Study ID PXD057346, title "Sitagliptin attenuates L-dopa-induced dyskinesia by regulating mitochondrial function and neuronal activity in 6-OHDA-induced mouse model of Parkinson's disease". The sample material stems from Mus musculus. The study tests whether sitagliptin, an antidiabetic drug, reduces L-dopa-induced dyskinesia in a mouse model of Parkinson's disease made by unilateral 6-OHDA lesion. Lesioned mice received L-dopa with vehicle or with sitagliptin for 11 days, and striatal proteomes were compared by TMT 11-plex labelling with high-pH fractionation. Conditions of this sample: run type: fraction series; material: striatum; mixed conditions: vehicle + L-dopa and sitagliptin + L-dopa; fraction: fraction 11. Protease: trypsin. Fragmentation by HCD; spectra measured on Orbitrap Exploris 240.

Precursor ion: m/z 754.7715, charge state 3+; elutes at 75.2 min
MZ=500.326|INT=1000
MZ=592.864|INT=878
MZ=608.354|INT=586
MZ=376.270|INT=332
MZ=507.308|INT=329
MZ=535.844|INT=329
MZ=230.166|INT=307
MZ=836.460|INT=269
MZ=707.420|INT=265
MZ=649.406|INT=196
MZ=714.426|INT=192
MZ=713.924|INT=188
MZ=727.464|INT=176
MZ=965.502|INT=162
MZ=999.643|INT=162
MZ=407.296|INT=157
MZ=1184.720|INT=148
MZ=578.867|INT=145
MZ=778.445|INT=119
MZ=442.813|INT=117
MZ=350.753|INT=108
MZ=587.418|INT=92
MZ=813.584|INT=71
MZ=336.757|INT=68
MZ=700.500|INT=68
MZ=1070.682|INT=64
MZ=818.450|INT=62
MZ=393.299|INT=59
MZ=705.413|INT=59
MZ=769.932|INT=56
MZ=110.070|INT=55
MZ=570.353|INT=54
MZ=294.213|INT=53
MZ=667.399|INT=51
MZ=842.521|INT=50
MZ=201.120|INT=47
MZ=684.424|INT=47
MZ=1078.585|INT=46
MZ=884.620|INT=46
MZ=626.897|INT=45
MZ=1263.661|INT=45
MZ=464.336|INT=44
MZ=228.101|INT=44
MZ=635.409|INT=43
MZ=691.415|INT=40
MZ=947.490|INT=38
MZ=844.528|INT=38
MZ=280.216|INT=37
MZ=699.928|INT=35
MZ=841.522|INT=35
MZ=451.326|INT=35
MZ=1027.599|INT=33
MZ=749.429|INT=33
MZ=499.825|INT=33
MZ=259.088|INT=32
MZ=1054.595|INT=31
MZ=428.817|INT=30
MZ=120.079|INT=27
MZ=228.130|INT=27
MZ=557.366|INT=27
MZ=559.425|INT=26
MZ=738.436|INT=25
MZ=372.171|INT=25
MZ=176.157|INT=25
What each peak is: 376.270 y1 +K(+229.16), 507.308 y2 +M, 608.354 y3 +T, 707.420 y4 +V, 836.460 y5 +E, 965.502 y6 +E, 1078.585 y7 +L, 1263.661 y9 +AN, 587.418 b1 +(+229.16)-K(+229.16), 294.213 b1^2+, 700.500 b2 +L, 350.753 b2^2+, 813.584 b3 +L, 407.296 b3^2+, 884.620 b4 +A, 442.813 b4^2+, 999.643 b5 +D, 500.326 b5^2+, 1070.682 b6 +A, 535.844 b6^2+, 1184.720 b7 +N, 592.864 b7^2+, 649.406 b8^2+ +L, 713.924 b9^2+ +E, 778.445 b10^2+ +E, 818.450 y5-H2O, 947.490 y6-H2O, 705.413 b9-NH3^2+, 769.932 b10-NH3^2+, 559.425 a1, 201.120 internal VT, 228.130 internal NL, 259.088 internal EE, 372.171 internal LEE, 230.166 cleaved tag, 714.426 b9^2+ isotope
Proposed peptide: (+229.16)-K(+229.16)LLADANLEEVTMK(+229.16), very strong
PTMs: a TMT 6/10/11-plex tag on the N-terminus, a TMT 6/10/11-plex tag on K1 and a TMT 6/10/11-plex tag on K14; Theoretical neutral mass: 2261.3273 Da; Precursor error: -15.3 ppm; Bond coverage: 13 of 13; Protein's organism: Mus musculus; Neutral mass: 2261.293 Da; Stretches of unproven order: none